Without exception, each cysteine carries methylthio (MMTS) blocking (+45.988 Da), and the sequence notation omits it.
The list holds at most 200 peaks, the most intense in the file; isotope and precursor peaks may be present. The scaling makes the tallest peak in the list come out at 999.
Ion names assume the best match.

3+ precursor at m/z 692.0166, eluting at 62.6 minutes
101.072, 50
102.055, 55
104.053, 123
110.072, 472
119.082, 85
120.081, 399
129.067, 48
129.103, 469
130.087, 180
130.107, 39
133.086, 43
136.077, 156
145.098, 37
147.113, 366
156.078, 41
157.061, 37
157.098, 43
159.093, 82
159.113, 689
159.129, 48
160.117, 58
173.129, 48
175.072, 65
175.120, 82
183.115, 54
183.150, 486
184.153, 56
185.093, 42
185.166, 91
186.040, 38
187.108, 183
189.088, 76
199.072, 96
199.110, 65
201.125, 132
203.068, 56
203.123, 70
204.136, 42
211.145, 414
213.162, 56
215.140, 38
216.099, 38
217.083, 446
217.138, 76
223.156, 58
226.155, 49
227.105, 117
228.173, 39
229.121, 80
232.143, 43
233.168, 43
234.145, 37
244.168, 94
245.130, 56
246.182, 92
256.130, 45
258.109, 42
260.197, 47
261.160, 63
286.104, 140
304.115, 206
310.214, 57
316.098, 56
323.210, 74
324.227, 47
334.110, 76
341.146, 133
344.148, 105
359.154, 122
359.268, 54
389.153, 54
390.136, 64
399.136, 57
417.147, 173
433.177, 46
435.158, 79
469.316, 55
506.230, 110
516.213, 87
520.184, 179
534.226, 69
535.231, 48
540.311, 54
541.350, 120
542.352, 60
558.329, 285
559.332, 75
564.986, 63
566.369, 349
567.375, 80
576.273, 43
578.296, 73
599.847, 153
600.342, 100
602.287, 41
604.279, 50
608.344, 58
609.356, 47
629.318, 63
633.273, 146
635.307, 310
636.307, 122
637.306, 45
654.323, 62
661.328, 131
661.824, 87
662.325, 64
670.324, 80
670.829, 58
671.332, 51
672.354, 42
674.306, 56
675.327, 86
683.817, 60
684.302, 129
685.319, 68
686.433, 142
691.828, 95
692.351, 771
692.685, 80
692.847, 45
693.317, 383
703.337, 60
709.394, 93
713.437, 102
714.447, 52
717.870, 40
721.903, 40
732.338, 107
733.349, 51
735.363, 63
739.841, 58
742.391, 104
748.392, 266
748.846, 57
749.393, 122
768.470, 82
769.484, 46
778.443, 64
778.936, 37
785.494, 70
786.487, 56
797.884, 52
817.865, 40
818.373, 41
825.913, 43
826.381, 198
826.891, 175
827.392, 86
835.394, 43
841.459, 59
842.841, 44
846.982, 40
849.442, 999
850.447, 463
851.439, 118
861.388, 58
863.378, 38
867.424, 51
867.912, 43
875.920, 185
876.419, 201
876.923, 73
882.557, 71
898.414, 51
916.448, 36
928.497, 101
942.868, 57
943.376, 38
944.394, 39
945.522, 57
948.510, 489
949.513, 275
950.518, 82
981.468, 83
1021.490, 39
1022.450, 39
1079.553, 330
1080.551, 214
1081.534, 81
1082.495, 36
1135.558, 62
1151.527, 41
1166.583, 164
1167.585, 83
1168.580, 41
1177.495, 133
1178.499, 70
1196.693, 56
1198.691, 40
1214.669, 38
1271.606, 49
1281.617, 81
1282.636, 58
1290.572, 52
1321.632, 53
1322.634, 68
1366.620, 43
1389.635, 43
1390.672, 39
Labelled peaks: 147.113 (y1 +K) | 260.197 (y2 +L) | 709.394 (y6) | 945.522 (y8 +HV) | 1151.527 (y10 +GC) | 576.273 (y10^2) | 1366.620 (y12 +TN) | 683.817 (y12^2) | 797.884 (y14^2 +VE) | 826.381 (y15^2 +G) | 875.920 (y16^2 +V) | 211.145 (b2 +IP) | 324.227 (b3 +I) | 129.103 (y1-H2O) | 130.087 (y1-NH3) | 928.497 (y8-NH3) | 817.865 (y15-NH3^2) | 183.150 (a2) | 310.214 (internal-PIV) | 102.055 (immonium E) | 110.072 (immonium H) | 120.081 (immonium F) | 130.107 (y1-H2O iso1) | 184.153 (a2 iso1) | 818.373 (y15-NH3^2 iso1) | 876.419 (y16^2 iso1) | 876.923 (y16^2 iso2)
Rank 1: IPIVGVETNGCHVFNTSLK - probable
Mods: only the fixed ones; Chemical formula: C91H148N24O27S2; Calculated mass: 2073.0387 Da; Precursor mass error: -5.2 ppm; Share of listed intensity explained: 20%; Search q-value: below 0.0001; Protein match: Catabolic L-serine/threonine dehydratase (CHA1, P25379); Location: 202-220; Taxon: Saccharomyces cerevisiae; Neutral mass: 2073.028 Da; Residues the ladder does not order: I1-P2, V6-E7, T8-N9, G10-C11, H12-V13, F14-S17

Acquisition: Organism(s): Saccharomyces cerevisiae. Recorded for this sample: material: mitochondria; method: Orbitrap Exploris 480, DDA positive mode. Proteins were proteolysed with trypsin.